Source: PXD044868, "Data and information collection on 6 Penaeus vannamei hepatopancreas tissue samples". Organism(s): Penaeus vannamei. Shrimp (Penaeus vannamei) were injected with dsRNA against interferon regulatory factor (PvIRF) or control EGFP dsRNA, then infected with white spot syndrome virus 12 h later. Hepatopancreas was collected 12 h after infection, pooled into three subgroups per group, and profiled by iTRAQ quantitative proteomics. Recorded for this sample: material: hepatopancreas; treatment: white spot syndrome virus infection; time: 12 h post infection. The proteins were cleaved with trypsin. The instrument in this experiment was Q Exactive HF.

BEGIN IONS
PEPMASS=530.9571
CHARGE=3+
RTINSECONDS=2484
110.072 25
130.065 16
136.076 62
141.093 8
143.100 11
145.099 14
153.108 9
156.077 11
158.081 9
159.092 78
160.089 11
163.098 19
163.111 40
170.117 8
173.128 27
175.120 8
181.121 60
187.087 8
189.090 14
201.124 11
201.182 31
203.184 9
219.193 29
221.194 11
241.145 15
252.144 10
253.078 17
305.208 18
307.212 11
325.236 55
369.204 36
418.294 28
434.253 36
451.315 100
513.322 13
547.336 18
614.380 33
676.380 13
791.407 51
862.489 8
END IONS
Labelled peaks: 451.315 = y1+, 614.380 = y2+, 434.253 = b1+, 547.336 = b2+, 676.380 = b3+, 791.407 = b4+, 136.076 = immonium Y, 159.092 = immonium W
Proposed peptide: [+304.2054]-ELEDWYK[+304.2054] - confident, 99%
Precursor mass error: -3.5 ppm; Intensity explained: 39%; Backbone bonds with an ion: 6 of 6; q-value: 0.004; Species: Penaeus vannamei